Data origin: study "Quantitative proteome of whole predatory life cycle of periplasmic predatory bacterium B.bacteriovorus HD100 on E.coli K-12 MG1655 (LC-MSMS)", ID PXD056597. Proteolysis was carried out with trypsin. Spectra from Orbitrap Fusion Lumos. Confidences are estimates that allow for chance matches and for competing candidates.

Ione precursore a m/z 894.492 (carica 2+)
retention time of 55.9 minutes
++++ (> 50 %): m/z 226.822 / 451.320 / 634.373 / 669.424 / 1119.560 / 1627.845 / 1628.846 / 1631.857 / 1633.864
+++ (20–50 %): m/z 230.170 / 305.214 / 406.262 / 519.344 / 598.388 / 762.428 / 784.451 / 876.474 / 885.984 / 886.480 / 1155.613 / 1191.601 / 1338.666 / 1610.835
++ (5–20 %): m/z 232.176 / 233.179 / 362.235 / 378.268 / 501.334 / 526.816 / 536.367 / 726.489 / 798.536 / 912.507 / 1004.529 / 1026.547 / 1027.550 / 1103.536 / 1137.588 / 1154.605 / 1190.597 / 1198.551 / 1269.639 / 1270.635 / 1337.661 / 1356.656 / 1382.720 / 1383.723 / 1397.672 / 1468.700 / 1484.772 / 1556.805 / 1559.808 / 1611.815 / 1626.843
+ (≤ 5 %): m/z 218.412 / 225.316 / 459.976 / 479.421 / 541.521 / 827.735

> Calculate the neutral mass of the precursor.
1786.969 Da, where the mass equals 2 times (m/z − 1.00728).

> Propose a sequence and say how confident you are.
[TMTpro]-TLDQNQDAFK[TMTpro] [very strong]

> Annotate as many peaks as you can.
whole tag	305.214
a1	378.268
b1	406.262
y1	451.320
b2-18	501.334
b2	519.344
y2	598.388
b3	634.373
y3	669.424
b4	762.428
y4	784.451
b5	876.474
precursor-17^2	885.984
y5	912.507
b6	1004.529
y6	1026.547
b7	1119.560
y7-17	1137.588
y7	1154.605
y7 13C	1155.613
b8	1190.597
y8	1269.639
b9	1337.661
y9	1382.720
y9 13C	1383.723

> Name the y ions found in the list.
y1, y2, y3, y4, y5, y6, y7, y8 and y9.

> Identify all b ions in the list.
b1, b2, b3, b4, b5, b6, b7, b8 and b9.

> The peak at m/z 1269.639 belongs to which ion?
m/z 1269.639 represents y8, namely the last 8 residues (DQNQDAFK), charge 1+.